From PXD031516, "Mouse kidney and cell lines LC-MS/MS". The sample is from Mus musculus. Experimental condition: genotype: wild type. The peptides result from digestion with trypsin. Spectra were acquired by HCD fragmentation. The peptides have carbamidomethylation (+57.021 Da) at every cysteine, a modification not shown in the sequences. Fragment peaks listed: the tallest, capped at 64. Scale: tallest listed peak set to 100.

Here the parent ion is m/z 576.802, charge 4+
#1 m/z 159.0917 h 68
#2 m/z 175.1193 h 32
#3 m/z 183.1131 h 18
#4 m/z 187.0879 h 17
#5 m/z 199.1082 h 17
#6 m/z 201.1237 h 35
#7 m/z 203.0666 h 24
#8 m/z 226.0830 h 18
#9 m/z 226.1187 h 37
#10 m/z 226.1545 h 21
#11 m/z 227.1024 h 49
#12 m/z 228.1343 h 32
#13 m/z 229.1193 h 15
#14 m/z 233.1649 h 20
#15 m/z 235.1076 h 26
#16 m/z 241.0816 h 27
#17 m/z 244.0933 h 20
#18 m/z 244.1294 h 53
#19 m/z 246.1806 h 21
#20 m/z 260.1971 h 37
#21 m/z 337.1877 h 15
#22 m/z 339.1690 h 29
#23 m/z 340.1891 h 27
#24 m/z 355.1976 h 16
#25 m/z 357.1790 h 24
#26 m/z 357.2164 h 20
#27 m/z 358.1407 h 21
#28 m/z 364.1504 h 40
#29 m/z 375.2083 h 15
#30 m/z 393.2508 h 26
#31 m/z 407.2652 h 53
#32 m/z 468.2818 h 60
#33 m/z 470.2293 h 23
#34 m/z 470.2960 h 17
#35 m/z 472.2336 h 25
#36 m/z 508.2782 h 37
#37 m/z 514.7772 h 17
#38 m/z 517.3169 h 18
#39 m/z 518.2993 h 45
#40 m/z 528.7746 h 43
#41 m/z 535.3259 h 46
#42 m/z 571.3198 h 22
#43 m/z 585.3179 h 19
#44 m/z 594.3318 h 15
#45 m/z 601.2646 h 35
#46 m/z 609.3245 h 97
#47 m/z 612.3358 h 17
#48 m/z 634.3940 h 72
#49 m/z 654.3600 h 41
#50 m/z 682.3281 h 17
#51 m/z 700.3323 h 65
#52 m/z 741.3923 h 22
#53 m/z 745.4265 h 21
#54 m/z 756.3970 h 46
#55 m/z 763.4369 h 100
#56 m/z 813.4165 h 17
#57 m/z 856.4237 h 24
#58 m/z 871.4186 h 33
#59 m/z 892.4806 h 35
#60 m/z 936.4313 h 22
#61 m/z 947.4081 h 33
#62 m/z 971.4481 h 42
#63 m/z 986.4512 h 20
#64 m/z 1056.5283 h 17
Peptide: KDPEMVKDIINEEEVQFLK
How sure: confident
Competing matches: none found
Mods: none; Molecular formula: C102H166N24O34S; Calculated mass: 2303.1719 Da; Share of listed intensity explained: 45%; Bonds covered: 13 of 18; From protein: Alanine--tRNA ligase, cytoplasmic (Aars1, Q8BGQ7); Protein positions: 366-384; Protein's organism: Mus musculus; Observed mass: 2303.179 Da; Order taken from the database: K1-D2, P3-E4, K7-D8, N11-E12, L18-K19
Assigned peaks:
#1 m/z 159.0917 h 68 label unknown
#2 m/z 175.1193 h 32 label unknown
#3 m/z 183.1131 h 18 label unknown
#4 m/z 187.0879 h 17 label unknown
#5 m/z 199.1082 h 17 label unknown
#6 m/z 201.1237 h 35 label unknown
#7 m/z 203.0666 h 24 label unknown
#8 m/z 226.0830 h 18 label unknown
#9 m/z 226.1187 h 37 label b2-H2O
#10 m/z 226.1545 h 21 label unknown
#11 m/z 227.1024 h 49 label b2-NH3
#12 m/z 228.1343 h 32 label unknown
#13 m/z 229.1193 h 15 label unknown
#14 m/z 233.1649 h 20 label unknown
#15 m/z 235.1076 h 26 label unknown
#16 m/z 241.0816 h 27 label unknown
#17 m/z 244.0933 h 20 label unknown
#18 m/z 244.1294 h 53 label b2
#19 m/z 246.1806 h 21 label unknown
#20 m/z 260.1971 h 37 label y2
#21 m/z 337.1877 h 15 label unknown
#22 m/z 339.1690 h 29 label internal INE-H2O
#23 m/z 340.1891 h 27 label unknown
#24 m/z 355.1976 h 16 label unknown
#25 m/z 357.1790 h 24 label internal INE
#26 m/z 357.2164 h 20 label internal KDI
#27 m/z 358.1407 h 21 label unknown
#28 m/z 364.1504 h 40 label unknown
#29 m/z 375.2083 h 15 label unknown
#30 m/z 393.2508 h 26 label unknown
#31 m/z 407.2652 h 53 label y3
#32 m/z 468.2818 h 60 label unknown
#33 m/z 470.2293 h 23 label b4
#34 m/z 470.2960 h 17 label internal KDII
#35 m/z 472.2336 h 25 label b8++
#36 m/z 508.2782 h 37 label unknown
#37 m/z 514.7772 h 17 label unknown
#38 m/z 517.3169 h 18 label y4-H2O
#39 m/z 518.2993 h 45 label y4-NH3
#40 m/z 528.7746 h 43 label b9++
#41 m/z 535.3259 h 46 label y4
#42 m/z 571.3198 h 22 label unknown
#43 m/z 585.3179 h 19 label b10++
#44 m/z 594.3318 h 15 label unknown
#45 m/z 601.2646 h 35 label b5
#46 m/z 609.3245 h 97 label unknown
#47 m/z 612.3358 h 17 label y15+++
#48 m/z 634.3940 h 72 label y5
#49 m/z 654.3600 h 41 label unknown
#50 m/z 682.3281 h 17 label b17+++
#51 m/z 700.3323 h 65 label b6
#52 m/z 741.3923 h 22 label unknown
#53 m/z 745.4265 h 21 label y6-H2O
#54 m/z 756.3970 h 46 label unknown
#55 m/z 763.4369 h 100 label y6
#56 m/z 813.4165 h 17 label unknown
#57 m/z 856.4237 h 24 label unknown
#58 m/z 871.4186 h 33 label unknown
#59 m/z 892.4806 h 35 label y7
#60 m/z 936.4313 h 22 label unknown
#61 m/z 947.4081 h 33 label unknown
#62 m/z 971.4481 h 42 label unknown
#63 m/z 986.4512 h 20 label unknown
#64 m/z 1056.5283 h 17 label b9
Likely also present: KPELWSDDFTDFVK/3 at m/z 576.28, with 226.1545 b2, 246.1806 y2, 355.1976 b3, 393.2508 y3, 468.2818 b4, 508.2782 y4, 609.3245 y5, 654.3600 b5, 741.3923 b6, 756.3970 y6, 856.4237 b7, 871.4186 y7, 971.4481 b8, 986.4512 y8